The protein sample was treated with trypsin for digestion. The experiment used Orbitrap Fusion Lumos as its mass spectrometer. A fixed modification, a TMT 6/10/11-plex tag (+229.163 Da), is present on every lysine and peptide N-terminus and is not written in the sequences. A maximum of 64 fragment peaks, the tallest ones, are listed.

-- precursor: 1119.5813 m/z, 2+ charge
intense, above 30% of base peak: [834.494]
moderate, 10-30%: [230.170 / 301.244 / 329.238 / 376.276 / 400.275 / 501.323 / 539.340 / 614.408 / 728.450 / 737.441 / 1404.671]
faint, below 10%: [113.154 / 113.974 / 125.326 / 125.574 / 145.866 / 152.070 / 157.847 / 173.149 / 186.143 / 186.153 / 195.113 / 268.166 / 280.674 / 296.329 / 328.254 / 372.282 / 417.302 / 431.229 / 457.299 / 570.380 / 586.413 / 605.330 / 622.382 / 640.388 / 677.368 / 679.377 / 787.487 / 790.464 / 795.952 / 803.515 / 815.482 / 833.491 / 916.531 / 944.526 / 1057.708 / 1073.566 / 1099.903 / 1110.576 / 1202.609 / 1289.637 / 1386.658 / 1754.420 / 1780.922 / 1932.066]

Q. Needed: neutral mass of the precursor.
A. 2237.148 Da, found by subtracting 1.00728 from the m/z and multiplying the difference by 2.

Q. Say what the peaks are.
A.
376.276	y1
539.340	y2
640.388	y3
737.441	y4
834.494	y5
329.238	b1
400.275	b2
501.323	b3
614.408	b4
728.450	b5
815.482	b6
944.526	b7
1073.566	b8
1202.609	b9
1289.637	b10
1404.671	b11
622.382	y3-H2O
1386.658	b11-H2O
301.244	a1
372.282	a2
586.413	a4
787.487	a6
916.531	a7
1110.576	precursor-H2O²⁺
195.113	internal PP
230.170	intact tag

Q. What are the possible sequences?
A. VATLNSEEESDPPTYK
Probability correct: 0.99
Runners-up: none found